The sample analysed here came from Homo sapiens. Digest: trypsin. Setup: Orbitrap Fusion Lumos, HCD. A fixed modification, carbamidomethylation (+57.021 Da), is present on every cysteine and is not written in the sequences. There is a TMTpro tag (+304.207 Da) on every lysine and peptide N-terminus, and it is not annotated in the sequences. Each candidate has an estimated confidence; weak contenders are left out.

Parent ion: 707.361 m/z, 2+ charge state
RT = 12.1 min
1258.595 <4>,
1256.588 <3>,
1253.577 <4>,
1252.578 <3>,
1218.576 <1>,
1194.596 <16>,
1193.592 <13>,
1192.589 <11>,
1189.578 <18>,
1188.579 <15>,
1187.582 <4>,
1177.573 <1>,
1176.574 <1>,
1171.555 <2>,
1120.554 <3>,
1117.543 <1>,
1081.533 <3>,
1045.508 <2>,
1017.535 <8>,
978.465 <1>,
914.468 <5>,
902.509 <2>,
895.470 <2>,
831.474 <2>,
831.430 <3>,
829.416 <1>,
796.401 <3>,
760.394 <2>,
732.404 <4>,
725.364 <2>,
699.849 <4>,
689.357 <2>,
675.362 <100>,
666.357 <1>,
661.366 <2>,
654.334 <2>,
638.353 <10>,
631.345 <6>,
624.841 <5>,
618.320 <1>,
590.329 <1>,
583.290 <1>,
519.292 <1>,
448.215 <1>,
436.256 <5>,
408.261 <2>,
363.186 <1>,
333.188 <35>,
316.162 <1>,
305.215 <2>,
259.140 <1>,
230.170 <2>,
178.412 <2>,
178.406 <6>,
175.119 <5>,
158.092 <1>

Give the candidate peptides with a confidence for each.
#1 MM[Oxidation]AAAVADGTR (confidence 99%)

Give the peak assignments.
158.092 [y1-NH3] | 175.119 [y1] | 259.140 [y2-NH3] | 305.215 [cleaved tag] | 316.162 [y3-NH3] | 333.188 [y3] | 408.261 [a1] | 436.256 [b1] | 448.215 [y4] | 519.292 [b2-CH4SO] | 583.290 [b2] | 590.329 [b3-CH4SO] | 618.320 [y6] | 661.366 [b4-CH4SO] | 675.362 [p-CH4SO^2] | 689.357 [y7] | 725.364 [b4] | 732.404 [b5-CH4SO] | 760.394 [y8] | 796.401 [b5] | 831.430 [y9] | 831.474 [b6-CH4SO] | 895.470 [b6] | 902.509 [b7-CH4SO] | 914.468 [y10-CH4SO] | 978.465 [y10] | 1017.535 [b8-CH4SO] | 1081.533 [b8] | 1120.554 [b9-H2O]

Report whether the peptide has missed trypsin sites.
No, none.

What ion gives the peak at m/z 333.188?
m/z 333.188 = y3; the last 3 residues (GTR), charge 1+.

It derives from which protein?
A-kinase anchor protein 12 (AKAP12, Q02952), residues 891 to 901.